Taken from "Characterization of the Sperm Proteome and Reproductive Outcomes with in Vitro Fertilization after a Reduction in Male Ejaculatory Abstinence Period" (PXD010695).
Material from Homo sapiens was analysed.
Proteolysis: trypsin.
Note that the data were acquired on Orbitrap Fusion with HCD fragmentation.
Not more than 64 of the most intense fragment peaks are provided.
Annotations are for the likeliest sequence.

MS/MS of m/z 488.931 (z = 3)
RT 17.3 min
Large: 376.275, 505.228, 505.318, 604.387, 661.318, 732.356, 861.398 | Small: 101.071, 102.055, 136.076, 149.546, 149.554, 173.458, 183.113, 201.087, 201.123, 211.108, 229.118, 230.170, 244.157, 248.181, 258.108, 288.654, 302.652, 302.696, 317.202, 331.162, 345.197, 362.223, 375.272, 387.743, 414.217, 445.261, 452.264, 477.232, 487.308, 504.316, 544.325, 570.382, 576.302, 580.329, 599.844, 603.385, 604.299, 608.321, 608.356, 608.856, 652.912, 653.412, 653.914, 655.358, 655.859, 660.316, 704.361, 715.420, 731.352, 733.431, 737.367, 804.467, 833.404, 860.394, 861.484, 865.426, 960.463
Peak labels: 376.275 is y1; 505.318 is y2; 604.387 is y3; 302.696 is y3^2+; 733.431 is y4; 804.467 is y5; 861.484 is y6; 345.197 is b1; 505.228 is b2; 604.299 is b3; 661.318 is b4; 732.356 is b5; 861.398 is b6; 960.463 is b7; 487.308 is y2-H2O; 244.157 is y2-H2O^2+; 715.420 is y4-H2O; 317.202 is a1; 477.232 is a2; 576.302 is a3; 704.361 is a5; 833.404 is a6; 201.087 is int(AE); 201.123 is int(EV-CO); 211.108 is int(EV-H2O); 229.118 is int(EV); 258.108 is int(GAE); 102.055 is imm(E); 230.170 is whole tag
Rank 1: (+229.16)-DC(+57.02)VGAEVEK(+229.16)
Certainty: high
Chemical formula: C56[13C]8H107N13[15N]2O21S | Theoretical neutral mass: 1463.7696 Da | Matched intensity: 79% | Bonds covered: 8 of 8 | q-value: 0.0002 | Protein: Phosphoglycerate kinase 2 (PGK2, P07205) | Measured neutral mass: 1463.771 Da